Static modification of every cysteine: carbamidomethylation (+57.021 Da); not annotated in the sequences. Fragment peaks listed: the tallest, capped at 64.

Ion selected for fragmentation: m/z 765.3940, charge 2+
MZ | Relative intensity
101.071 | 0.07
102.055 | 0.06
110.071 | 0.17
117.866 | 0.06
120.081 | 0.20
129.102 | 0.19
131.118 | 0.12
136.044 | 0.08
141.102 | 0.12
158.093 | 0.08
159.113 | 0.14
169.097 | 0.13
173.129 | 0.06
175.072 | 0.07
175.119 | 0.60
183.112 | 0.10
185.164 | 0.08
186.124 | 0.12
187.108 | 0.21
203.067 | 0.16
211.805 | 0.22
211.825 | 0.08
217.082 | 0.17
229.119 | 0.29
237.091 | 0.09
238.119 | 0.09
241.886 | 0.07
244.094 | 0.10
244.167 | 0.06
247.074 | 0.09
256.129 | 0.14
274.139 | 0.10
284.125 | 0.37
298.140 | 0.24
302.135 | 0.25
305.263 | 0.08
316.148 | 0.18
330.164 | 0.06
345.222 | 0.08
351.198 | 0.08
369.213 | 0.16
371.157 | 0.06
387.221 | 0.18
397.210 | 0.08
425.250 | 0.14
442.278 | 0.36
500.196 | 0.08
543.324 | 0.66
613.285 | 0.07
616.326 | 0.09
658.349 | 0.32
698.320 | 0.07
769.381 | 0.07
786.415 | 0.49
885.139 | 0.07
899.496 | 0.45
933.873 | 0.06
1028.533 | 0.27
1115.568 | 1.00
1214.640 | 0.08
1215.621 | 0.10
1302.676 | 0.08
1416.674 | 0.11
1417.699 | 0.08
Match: IN[+0.9840]SVSELQDTPAVR
Certainty: 0.99
Close rivals: -
Modified residues: deamidation on N2
Chemical formula: C64H108N18O25
Error: +0.1 ppm
Intensity explained: 73%
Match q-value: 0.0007
Source protein: Large ribosomal subunit protein uL30 (rpmD, Q0K637)
Measured neutral mass: 1528.773 Da
Order not fixed by the main ion series: A12-V13
Ions assigned: 101.07 = Imm-Q, 102.06 = Imm-E, 141.10 = PA-CO internal, 158.09 = y1-NH3, 159.11 = SV-CO internal, 169.10 = PA internal, 175.07 = N[+0.9840]S-CO internal, 175.12 = y1, 187.11 = SV internal, 203.07 = N[+0.9840]S internal, 217.08 = SE internal, 229.12 = b2, 244.09 = QD internal, 256.13 = SVS-H2O internal, 274.14 = SVS internal, 284.13 = N[+0.9840]SV-H2O internal, 298.14 = b3-H2O, 302.14 = N[+0.9840]SV internal, 316.15 = b3, 330.16 = SEL internal, 345.22 = y3, 369.21 = TPAV internal, 397.21 = b4-H2O, 425.25 = y4-NH3, 442.28 = y4, 543.32 = y5, 613.29 = b6-H2O, 658.35 = y6, 769.38 = y7-NH3, 786.42 = y7, 899.50 = y8, 1028.53 = y9, 1115.57 = y10, 1214.64 = y11, 1416.67 = y13

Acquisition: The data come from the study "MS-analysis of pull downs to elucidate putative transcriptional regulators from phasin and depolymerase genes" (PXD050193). The biological source of the sample is Cupriavidus necator H16. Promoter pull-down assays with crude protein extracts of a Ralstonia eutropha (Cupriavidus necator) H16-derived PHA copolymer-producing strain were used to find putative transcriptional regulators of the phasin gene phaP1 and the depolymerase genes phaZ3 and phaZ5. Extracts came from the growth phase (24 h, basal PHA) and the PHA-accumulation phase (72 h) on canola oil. Sample conditions: strain: Re2058/pCB113 (derived from H16); material: promoter pull-down eluate from crude protein extract; medium: mineral salts medium with canola oil and urea; treatment: promoter DNA pull-down. Proteolysis: trypsin. What were the spectra measured on? Q Exactive HF. Fragment peaks have been charge-reduced to 1+ wherever their charge could be determined.